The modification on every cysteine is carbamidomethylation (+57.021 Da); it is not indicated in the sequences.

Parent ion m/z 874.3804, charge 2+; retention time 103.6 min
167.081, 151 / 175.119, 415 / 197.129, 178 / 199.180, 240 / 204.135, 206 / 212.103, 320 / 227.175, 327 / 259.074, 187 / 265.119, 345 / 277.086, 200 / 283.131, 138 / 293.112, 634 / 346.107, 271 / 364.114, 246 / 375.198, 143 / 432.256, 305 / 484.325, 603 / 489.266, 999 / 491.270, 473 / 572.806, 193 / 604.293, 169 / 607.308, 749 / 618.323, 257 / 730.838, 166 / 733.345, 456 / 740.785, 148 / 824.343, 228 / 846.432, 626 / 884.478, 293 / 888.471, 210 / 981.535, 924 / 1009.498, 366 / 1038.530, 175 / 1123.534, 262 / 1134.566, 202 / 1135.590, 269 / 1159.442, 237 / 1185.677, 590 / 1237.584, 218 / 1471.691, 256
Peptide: EM[Oxidation]SFNNYLDADSAVR
Assignment confidence: 0.99
Modifications: oxidation on M2
Formula: C73H110N20O28S
Theoretical neutral mass: 1746.7519 Da
Precursor error: -3.2 ppm
Intensity explained: 30%
Backbone bonds with an ion: 10 of 14
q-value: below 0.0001
From protein: Bifunctional purine biosynthesis protein PurH (purH, O67775)
Location: 241-255
Neutral mass: 1746.746 Da
Annotation: 175.119 is y1 | 259.074 is b2-H2O | 277.086 is b2 | 346.107 is b3-H2O | 364.114 is b3 | 432.256 is y4 | 618.323 is y6 | 733.345 is y7 | 846.432 is y8 | 1009.498 is y9 | 1123.534 is y10 | 1237.584 is y11 | 1471.691 is y13

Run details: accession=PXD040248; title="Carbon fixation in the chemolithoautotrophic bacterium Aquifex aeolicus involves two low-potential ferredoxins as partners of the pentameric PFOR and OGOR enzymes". Sampled organism(s): Aquifex aeolicus. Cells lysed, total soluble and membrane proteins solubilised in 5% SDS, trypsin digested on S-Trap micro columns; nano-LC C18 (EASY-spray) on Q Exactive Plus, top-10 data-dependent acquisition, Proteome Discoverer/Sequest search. Sample conditions: strain: VF5; material: cells; medium: SME mineral medium with thiosulfate under H2/CO2; time: late exponential phase; extract: total protein extract (5% SDS), S-Trap digestion. Cleavage enzyme: trypsin. Fragmentation used: HCD.